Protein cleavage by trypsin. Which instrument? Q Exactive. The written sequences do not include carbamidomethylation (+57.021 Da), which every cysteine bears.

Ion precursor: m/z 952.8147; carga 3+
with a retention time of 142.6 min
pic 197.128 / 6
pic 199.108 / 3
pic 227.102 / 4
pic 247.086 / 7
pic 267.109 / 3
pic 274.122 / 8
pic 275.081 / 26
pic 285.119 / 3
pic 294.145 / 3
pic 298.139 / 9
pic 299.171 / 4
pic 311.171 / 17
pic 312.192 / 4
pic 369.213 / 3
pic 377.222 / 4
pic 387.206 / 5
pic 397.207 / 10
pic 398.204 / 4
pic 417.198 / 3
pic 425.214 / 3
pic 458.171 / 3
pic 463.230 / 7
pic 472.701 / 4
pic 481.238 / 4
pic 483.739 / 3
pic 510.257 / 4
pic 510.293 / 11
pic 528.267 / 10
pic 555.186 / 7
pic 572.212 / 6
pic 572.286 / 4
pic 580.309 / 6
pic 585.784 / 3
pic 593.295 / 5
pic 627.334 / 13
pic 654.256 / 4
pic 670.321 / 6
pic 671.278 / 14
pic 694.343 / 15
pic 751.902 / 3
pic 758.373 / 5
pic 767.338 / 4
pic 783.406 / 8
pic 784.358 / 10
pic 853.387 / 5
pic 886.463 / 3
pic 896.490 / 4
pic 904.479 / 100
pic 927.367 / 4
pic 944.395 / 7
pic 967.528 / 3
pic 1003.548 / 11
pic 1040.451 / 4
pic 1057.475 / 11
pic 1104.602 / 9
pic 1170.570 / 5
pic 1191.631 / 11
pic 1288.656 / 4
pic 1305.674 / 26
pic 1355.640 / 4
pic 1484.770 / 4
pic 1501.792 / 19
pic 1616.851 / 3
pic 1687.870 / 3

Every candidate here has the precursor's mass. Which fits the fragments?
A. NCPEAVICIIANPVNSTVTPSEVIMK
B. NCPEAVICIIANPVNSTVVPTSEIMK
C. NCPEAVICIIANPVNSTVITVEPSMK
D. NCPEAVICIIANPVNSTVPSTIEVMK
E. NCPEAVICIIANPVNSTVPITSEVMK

E fits best.

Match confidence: 99%
Peak annotations: 197.128 int. PV, 199.108 int. PE-CO, 227.102 int. PE, 247.086 a2, 274.122 int. IC, 275.081 b2, 298.139 int. PEA, 299.171 int. IAN, 311.171 int. NPV, 312.192 int. PIT, 377.222 y3, 387.206 int. ICI, 397.207 int. PEAV, 398.204 int. PVNS, 417.198 int. TSEV, 425.214 int. NPVN, 458.171 int. CPEA, 510.293 int. PEAVI, 528.267 int. PITSE, 555.186 b5-NH3, 572.212 b5, 593.295 y5, 627.334 int. PITSEV, 654.256 b6-NH3, 670.321 int. PEAVIC, 671.278 b6, 694.343 y6, 767.338 b7-NH3, 784.358 b7, 886.463 y8-H2O, 904.479 y8, 927.367 b8-NH3, 944.395 b8, 1003.548 y9, 1040.451 b9-NH3, 1057.475 b9, 1104.602 y10, 1170.570 b10, 1191.631 y11, 1288.656 y12-NH3, 1305.674 y12, 1355.640 b12, 1484.770 y14-NH3, 1501.792 y14